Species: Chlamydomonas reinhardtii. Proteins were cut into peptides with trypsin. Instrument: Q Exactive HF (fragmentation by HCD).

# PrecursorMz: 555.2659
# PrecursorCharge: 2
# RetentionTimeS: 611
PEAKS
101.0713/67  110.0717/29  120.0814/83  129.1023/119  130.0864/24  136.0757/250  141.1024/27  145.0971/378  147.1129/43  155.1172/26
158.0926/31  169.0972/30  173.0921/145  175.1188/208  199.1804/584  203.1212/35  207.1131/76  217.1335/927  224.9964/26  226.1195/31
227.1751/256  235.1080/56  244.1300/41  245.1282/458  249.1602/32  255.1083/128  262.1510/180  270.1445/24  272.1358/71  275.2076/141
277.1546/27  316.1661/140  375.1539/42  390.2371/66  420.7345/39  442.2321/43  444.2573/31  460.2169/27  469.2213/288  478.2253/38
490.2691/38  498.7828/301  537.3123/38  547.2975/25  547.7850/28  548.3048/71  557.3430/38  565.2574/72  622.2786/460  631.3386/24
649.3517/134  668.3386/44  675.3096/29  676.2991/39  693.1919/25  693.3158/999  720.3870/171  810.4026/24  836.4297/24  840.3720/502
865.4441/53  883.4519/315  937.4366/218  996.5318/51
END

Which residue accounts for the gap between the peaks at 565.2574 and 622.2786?
The distance between the peaks is 57.0212, which fits the residue mass of glycine (G), 57.0215.

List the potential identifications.
TAPFAGSSESR
Posterior probability: 99%
Other candidates: nothing close

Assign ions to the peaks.
120.0814 (immonium F), 141.1024 (int AP-CO), 145.0971 (a2), 158.0926 (y1-NH3), 169.0972 (int AP), 173.0921 (b2), 175.1188 (y1), 217.1335 (int PF-CO), 245.1282 (int PF), 262.1510 (y2), 270.1445 (b3), 316.1661 (int APF), 460.2169 (y4-H2O), 469.2213 (y9++), 478.2253 (y4), 565.2574 (y5), 622.2786 (y6), 675.3096 (y7-H2O), 693.3158 (y7), 937.4366 (y9)

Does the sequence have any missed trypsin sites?
None.

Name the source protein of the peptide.
Uncharacterized protein (CHLRE_14g613550v5, A0A2K3CXE3), residues 228 to 238.

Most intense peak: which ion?
The identity of the m/z 693.3158 peak is y7: the last 7 residues (AGSSESR), charge 1+.